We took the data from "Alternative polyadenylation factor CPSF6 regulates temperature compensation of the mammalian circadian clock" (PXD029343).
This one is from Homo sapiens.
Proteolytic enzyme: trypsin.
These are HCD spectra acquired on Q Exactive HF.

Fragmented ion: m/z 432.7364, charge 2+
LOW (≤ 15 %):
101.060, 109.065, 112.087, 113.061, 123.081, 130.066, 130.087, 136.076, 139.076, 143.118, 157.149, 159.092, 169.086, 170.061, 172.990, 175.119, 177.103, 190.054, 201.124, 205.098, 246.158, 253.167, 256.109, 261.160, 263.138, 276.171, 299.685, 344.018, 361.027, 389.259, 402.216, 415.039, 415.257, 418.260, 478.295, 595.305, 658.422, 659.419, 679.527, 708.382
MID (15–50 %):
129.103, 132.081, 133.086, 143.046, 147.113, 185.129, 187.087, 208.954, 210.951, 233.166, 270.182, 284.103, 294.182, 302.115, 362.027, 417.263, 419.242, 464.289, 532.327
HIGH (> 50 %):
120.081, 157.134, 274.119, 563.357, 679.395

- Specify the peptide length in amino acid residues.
  The peptide has 7 residues.

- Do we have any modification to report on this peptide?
  No modification to report.

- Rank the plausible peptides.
  #1 DWVGIFK | very high

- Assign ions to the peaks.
  147.113: y1, 294.182: y2, 464.289: y4, 563.357: y5, 302.115: b2, 129.103: y1-H2O, 130.087: y1-NH3, 276.171: y2-H2O, 389.259: y3-H2O, 284.103: b2-H2O, 274.119: a2, 270.182: int. VGI, 120.081: immonium F, 159.092: immonium W

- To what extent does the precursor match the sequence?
  Calculation gives m/z 432.7343, hence an error of +4.7 ppm.

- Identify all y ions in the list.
  y1, y2, y4 and y5.

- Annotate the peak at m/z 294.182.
  m/z 294.182 is labelled y2, which refers to the last 2 residues (FK), charge 1+.

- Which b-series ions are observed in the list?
  b2.